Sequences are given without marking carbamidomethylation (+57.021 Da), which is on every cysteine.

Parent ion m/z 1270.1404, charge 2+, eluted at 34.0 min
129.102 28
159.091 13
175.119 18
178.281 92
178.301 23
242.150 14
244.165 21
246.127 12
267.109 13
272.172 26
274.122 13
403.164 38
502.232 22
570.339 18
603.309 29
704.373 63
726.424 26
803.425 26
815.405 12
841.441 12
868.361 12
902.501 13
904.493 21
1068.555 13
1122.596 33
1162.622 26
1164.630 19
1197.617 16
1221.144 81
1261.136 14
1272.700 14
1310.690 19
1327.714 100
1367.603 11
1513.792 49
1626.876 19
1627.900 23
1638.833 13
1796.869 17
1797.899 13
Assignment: CLEVLQASDNVLENLDGVANLPR
Confidence: 0.99
Modifications: only the fixed ones | Calculated monoisotopic mass: 2538.2748 Da | Mass error: -3.4 ppm | Backbone bonds with an ion: 11 of 22 | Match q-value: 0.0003 | Source protein: Geranylgeranyl transferase type-2 subunit alpha (Rabggta, Q9JHK4) | Location: 487-509 | Precursor neutral mass: 2538.266 Da | Residues the ladder does not order: C1-L2, L5-S8, D9-V11, E13-L15, G17-V18, A19-L21
Fragment annotation: 175.119 is y1, 246.127 is a2, 272.172 is y2, 274.122 is b2, 403.164 is b3, 502.232 is b4, 570.339 is y5, 726.424 is y7, 841.441 is y8, 1197.617 is y11, 1261.136 is parent-18(2+), 1310.690 is y12, 1638.833 is y15, 1796.869 is b16-17

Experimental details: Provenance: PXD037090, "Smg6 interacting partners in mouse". Sample source (organism): Mus musculus. Experimental condition: material: chromatoid body from testis; genotype: Smg6 germ-cell conditional knockout (Ngn3-Cre); extract: DDX4 immunoprecipitation (chromatoid body isolation). The protease here was trypsin. Fragmentation was carried out by HCD, with LTQ Orbitrap Elite as the instrument.